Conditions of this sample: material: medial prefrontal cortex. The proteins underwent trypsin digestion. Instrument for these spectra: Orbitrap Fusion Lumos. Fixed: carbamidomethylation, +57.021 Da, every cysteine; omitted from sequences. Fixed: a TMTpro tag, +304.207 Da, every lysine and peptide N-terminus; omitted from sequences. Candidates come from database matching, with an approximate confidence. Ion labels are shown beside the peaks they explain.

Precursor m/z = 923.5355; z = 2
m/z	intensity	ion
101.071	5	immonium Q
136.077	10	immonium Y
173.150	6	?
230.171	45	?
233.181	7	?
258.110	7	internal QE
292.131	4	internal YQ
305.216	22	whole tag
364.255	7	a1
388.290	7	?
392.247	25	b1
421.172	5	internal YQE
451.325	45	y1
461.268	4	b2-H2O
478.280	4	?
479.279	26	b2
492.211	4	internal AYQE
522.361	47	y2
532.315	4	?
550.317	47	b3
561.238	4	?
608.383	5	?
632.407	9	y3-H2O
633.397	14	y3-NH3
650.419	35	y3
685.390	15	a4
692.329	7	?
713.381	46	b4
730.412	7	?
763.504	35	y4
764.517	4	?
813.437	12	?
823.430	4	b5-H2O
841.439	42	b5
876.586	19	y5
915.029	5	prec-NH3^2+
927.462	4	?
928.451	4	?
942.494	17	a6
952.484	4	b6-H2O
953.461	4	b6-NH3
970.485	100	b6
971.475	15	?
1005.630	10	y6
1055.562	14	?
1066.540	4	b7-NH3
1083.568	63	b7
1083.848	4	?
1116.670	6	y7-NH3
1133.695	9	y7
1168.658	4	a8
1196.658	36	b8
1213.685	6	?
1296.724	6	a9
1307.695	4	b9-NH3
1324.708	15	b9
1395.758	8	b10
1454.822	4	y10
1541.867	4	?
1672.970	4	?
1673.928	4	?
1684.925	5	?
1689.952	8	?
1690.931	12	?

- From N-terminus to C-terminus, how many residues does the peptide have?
  The peptide is 11 residues long.

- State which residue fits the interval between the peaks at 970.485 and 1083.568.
  The two peaks differ by 113.083; this matches leucine or isoleucine (L/I), residue mass 113.084.

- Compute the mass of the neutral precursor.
  Multiplying (m/z − 1.00728) by 2 gives a neutral mass of 1845.056 Da.

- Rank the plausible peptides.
  SSAYQELLQAK
Estimated probability: 0.99

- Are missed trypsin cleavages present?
  No, none.

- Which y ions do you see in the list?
  y1, y2, y3, y4, y5, y6, y7 and y10.

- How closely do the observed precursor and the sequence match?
  With a calculated m/z of 923.5319, the error comes to +3.9 ppm.